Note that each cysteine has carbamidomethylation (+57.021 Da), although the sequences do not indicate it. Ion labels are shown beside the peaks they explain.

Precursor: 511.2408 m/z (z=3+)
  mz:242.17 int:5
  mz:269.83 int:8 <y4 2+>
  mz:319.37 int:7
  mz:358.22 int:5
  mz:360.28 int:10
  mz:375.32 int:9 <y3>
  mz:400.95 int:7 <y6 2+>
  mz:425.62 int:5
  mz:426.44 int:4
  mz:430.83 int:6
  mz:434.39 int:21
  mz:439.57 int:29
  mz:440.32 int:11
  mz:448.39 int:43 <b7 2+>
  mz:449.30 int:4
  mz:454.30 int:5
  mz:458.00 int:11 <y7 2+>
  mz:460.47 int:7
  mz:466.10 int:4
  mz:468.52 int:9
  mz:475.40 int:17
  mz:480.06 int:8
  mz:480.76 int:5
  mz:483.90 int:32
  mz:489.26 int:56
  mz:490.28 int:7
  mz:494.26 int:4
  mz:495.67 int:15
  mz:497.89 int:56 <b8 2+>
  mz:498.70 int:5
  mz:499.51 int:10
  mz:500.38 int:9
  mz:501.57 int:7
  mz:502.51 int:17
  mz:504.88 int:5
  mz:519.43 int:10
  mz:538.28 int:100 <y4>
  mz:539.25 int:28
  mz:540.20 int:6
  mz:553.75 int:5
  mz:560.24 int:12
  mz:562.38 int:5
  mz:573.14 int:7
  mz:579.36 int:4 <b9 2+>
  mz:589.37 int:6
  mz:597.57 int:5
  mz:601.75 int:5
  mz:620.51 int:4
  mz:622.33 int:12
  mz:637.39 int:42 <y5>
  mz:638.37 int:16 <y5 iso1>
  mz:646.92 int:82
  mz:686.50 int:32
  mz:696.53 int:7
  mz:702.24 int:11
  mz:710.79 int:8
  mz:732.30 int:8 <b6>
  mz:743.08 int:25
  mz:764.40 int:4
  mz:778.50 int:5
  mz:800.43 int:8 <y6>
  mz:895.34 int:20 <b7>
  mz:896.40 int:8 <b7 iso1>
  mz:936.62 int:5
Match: SEHTYNYVYLDK (high, 99%)
Chemical formula: C70H98N16O23 | Theoretical neutral mass: 1530.6991 Da | Measured neutral mass: 1530.701 Da

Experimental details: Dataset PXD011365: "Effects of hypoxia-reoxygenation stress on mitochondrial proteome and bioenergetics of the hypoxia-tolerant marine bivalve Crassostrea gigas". Organism(s): Magallana gigas. Sample conditions: material: gill mitochondria; extract: phosphoprotein-enriched mitochondrial proteins. Digestion enzyme: trypsin. The fragment scans are low resolution (about ±0.5 m/z).